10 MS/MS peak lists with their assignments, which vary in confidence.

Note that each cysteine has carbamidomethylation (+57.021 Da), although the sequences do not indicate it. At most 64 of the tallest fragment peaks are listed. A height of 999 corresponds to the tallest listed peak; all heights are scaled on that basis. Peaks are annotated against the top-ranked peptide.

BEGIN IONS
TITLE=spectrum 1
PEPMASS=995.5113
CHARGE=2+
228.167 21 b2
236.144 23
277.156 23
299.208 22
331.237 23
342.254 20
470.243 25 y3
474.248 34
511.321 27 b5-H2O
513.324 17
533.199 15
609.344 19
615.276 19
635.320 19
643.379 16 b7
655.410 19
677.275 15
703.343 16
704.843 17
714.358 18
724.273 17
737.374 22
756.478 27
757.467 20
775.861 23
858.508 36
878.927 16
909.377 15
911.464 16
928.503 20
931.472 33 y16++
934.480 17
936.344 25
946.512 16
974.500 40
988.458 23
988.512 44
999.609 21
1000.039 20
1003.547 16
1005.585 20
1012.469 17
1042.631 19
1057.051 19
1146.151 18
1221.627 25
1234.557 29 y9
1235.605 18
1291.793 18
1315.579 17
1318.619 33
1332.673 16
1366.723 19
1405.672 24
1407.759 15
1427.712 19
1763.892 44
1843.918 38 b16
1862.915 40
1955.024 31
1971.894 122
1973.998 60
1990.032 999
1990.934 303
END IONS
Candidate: KVITSGGITFCDQLWHK (probable)
Mods: only the fixed ones
Elemental formula: C90H140N24O25S
Intensity explained: 7%
Bonds covered: 6 of 16

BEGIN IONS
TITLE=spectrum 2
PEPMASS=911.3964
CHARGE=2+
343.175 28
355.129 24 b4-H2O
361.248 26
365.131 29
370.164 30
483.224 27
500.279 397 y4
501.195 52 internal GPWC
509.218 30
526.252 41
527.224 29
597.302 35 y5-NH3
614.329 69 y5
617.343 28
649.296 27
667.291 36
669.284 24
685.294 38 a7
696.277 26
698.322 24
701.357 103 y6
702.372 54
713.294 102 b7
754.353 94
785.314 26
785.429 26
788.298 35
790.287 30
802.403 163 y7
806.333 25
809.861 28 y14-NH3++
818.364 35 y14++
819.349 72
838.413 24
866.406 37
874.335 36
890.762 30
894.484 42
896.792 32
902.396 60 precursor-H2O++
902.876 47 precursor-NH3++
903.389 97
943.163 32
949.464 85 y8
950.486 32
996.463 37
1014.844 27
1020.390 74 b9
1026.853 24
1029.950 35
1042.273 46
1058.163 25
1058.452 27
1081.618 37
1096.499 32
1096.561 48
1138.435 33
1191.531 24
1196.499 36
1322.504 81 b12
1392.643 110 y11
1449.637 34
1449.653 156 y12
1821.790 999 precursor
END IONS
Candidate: GEEGGPWCFTSNPEVR (confident)
Mods: only the fixed ones
Elemental formula: C78H112N22O27S
Intensity explained: 63%
Bonds covered: 9 of 15

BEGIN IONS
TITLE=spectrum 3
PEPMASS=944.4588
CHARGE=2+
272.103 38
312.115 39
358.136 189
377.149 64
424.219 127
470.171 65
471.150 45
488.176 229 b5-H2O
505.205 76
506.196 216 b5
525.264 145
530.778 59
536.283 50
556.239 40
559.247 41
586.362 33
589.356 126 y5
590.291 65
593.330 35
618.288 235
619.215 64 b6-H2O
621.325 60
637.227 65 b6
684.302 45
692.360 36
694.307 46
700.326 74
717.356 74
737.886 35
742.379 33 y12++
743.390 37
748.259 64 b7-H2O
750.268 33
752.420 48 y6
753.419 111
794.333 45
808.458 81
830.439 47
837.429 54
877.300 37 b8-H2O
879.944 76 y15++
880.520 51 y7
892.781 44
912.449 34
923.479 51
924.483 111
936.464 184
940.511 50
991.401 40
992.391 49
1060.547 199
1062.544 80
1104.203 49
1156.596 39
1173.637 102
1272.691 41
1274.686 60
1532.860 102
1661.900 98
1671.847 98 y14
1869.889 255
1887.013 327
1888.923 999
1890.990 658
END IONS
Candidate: ESGMTMEELKYSLELK (confident)
Mods: none
Elemental formula: C81H134N18O29S2
Intensity explained: 16%
Bonds covered: 8 of 15

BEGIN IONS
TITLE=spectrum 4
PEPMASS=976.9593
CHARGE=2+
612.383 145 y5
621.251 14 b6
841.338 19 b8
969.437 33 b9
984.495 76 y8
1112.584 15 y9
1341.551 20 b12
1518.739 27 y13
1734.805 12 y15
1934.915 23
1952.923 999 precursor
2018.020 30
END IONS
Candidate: FATDGEGYKPCDPQVIR (probable)
Mods: only the fixed ones
Elemental formula: C85H129N23O28S
Intensity explained: 96%
Bonds covered: 6 of 16

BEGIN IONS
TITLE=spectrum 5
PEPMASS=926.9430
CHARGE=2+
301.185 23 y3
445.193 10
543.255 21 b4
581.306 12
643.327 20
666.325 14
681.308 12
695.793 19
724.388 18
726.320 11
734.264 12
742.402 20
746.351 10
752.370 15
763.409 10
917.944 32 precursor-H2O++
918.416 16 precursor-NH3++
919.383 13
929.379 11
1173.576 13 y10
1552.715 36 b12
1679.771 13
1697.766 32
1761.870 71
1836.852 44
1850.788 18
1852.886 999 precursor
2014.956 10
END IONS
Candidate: WDLQHPHQHPFEPGK (possible)

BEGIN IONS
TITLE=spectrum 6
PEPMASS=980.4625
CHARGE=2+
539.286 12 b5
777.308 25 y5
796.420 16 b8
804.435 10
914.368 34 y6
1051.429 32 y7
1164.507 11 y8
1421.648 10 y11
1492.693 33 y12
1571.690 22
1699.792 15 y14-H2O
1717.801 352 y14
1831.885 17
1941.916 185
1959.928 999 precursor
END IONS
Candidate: ELPQASGLLHHCCFYK (probable)
Mods: only the fixed ones
Elemental formula: C87H130N24O24S2
Intensity explained: 87%
Bonds covered: 7 of 15

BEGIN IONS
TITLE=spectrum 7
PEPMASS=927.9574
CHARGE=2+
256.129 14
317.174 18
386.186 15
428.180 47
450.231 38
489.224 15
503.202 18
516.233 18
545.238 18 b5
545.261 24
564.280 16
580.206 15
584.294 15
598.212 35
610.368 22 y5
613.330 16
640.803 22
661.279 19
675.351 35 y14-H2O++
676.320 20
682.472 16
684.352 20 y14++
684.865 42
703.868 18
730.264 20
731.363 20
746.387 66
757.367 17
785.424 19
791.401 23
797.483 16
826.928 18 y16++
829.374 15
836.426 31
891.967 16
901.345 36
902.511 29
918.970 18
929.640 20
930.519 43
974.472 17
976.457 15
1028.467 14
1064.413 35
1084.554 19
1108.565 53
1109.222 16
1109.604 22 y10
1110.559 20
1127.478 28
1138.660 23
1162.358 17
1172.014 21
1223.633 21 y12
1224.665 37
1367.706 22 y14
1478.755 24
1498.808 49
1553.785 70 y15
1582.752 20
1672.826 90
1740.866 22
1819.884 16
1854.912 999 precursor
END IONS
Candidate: DSVWGSGGGQQSVNHLVK (probable)
Mods: none
Elemental formula: C79H123N25O27
Intensity explained: 48%
Bonds covered: 7 of 17

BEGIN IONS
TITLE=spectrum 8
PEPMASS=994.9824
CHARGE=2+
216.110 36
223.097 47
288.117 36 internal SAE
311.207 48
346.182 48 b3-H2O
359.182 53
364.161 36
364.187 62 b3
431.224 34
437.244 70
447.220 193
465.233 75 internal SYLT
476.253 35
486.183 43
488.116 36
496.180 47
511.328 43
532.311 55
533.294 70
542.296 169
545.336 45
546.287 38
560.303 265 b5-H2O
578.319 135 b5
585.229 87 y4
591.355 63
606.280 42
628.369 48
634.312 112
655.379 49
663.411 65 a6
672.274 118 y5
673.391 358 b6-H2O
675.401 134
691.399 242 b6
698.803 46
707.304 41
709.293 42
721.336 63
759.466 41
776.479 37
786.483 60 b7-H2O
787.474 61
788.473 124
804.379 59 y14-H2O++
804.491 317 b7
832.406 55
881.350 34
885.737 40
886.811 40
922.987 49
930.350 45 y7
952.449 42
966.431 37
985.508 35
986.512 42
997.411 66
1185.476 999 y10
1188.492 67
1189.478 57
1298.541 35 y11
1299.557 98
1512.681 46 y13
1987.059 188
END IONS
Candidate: ISYLTLLPSAEESYDCK (confident)
Mods: only the fixed ones
Elemental formula: C88H137N19O31S
Intensity explained: 52%
Bonds covered: 8 of 16

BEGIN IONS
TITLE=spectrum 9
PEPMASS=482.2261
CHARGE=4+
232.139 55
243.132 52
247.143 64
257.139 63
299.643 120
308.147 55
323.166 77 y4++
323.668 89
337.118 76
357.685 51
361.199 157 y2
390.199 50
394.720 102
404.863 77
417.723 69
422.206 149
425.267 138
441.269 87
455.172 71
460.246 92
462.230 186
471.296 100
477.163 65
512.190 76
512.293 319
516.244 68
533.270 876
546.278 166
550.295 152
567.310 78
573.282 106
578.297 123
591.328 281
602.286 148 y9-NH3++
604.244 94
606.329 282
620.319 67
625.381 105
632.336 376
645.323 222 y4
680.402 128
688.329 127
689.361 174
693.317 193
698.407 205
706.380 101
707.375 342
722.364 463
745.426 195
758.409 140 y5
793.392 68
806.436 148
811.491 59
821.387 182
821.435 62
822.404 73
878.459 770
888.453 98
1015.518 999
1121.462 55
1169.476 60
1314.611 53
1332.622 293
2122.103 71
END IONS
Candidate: CKEKCEGFELHFWR (probable)
Mods: only the fixed ones
Elemental formula: C86H124N24O23S2
Intensity explained: 7%
Bonds covered: 3 of 13

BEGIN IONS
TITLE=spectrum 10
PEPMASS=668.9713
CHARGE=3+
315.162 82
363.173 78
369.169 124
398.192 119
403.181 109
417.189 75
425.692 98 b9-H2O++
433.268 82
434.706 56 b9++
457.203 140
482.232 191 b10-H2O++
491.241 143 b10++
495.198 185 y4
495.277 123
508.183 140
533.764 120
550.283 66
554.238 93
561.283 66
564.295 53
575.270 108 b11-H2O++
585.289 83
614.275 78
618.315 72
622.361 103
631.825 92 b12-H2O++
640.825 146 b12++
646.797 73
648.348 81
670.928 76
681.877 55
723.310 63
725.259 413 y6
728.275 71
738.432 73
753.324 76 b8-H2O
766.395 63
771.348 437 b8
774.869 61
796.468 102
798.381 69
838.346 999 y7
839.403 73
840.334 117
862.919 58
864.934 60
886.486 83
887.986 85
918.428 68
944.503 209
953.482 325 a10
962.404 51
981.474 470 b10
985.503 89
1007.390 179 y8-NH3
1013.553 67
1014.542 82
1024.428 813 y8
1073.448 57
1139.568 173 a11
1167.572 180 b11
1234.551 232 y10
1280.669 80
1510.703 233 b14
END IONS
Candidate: THYGPGTGPIWLDDMGCK (probable)
Mods: only the fixed ones
Elemental formula: C88H129N23O27S2
Intensity explained: 60%
Bonds covered: 6 of 17

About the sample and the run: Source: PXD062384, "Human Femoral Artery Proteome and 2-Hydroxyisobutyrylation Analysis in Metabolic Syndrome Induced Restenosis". The biological source of the sample is Homo sapiens. Protease used: trypsin. Instrument = timsTOF Pro. Fragments with a clear isotope pattern were recalculated as singly charged ions.